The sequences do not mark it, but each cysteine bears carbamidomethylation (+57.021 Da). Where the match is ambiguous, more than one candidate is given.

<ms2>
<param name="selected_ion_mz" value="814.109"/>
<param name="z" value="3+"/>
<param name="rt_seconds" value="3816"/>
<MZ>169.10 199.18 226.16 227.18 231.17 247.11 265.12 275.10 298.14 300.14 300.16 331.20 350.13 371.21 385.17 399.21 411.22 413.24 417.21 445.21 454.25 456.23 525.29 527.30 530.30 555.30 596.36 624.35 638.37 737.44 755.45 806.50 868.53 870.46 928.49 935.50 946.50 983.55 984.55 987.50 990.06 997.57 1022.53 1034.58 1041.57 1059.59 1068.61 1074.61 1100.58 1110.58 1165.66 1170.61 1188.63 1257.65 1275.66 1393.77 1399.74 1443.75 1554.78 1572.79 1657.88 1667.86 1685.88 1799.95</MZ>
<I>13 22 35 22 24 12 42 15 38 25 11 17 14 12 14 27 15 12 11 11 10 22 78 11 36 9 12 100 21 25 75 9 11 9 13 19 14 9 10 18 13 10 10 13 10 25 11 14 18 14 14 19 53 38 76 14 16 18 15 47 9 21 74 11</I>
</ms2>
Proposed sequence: EYGLIDRVLESPAELPKPMAVI
Certainty: firm, 99%
Molecular formula: C111H182N26O33S | Theoretical neutral mass: 2439.3083 Da | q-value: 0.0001 | Source protein: Putative ATP-dependent Clp protease proteolytic subunit-like (clpR, P74466) | Location: 204-225 | Measured neutral mass: 2439.305 Da | Residues whose order the peaks leave open: E1-Y2, L4-V8, P16-K17, P18-A20, V21-I22
Identified fragments: y2 (231.17), y5 (530.30), y7 (755.45), y8 (868.53), y9 (997.57), y10 (1068.61), y11 (1165.66), y20^2 (1074.61), b3 (350.13), b8 (946.50), b9 (1059.59), b10 (1188.63), b11 (1275.66), b13 (1443.75), b14 (1572.79), b15 (1685.88), b2-H2O (275.10), b4-H2O (445.21), b8-H2O (928.49), b9-H2O (1041.57), b10-H2O (1170.61), b11-H2O (1257.65), b14-H2O (1554.78), b15-H2O (1667.86), a2 (265.12), a15 (1657.88), int(PA) (169.10), int(LI-CO) (199.18), int(PK) (226.16), int(LI) (227.18), int(PAE) (298.14), int(PMA) (300.14), int(ESPA) (385.17), int(PMAV) (399.21), int(PAEL) (411.22), int(PKPM) (454.25), int(PKPMA) (525.29), int(PKPMAV) (624.35)

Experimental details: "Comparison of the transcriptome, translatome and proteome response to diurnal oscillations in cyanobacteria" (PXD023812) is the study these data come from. The analysed material came from Synechocystis sp. PCC 6803 substr. GT-I. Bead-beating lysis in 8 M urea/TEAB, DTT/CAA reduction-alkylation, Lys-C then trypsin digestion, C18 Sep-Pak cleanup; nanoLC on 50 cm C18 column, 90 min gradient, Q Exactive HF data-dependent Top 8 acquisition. Experimental condition: strain: PCC 6803 substrain GT-I; material: cells; medium: BG-11; setting: turbidostat photobioreactor, artificial day-night light regime, 7% CO2. Proteolytic enzyme: trypsin. Note that the data were acquired on Q Exactive HF with HCD fragmentation.